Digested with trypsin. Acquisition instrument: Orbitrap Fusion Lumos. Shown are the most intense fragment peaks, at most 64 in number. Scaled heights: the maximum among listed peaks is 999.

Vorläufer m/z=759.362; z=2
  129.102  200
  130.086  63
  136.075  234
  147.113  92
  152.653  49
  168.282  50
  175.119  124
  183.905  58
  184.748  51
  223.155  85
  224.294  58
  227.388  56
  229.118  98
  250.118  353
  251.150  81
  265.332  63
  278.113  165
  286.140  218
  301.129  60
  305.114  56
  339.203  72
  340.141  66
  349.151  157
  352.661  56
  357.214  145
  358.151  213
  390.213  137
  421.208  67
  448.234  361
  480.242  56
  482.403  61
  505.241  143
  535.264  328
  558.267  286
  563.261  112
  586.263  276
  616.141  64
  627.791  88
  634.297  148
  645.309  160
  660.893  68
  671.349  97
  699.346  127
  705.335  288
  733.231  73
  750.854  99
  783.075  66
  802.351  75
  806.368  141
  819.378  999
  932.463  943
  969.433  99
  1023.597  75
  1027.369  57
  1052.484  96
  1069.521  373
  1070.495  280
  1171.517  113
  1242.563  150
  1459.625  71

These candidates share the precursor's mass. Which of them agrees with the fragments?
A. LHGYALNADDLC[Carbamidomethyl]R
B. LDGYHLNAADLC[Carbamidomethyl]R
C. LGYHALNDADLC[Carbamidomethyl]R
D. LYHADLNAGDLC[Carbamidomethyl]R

B, sequence LDGYHLNAADLC[Carbamidomethyl]R.

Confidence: 0.99
Matched peaks:
imm(Y) 136.075
y1 175.119
int HL-28 223.155
b2 229.118
int HL 251.150
b3 286.140
int YH 301.129
int GYH 358.151
y3 448.234
y9(2+) 535.264
a5 558.267
y4 563.261
b5 586.263
y5 634.297
y11(2+) 645.309
a6 671.349
b6 699.346
y6 705.335
p-17(2+) 750.854
y7-17 802.351
y7 819.378
y8 932.463
b10-18 1052.484
y9 1069.521
b10 1070.495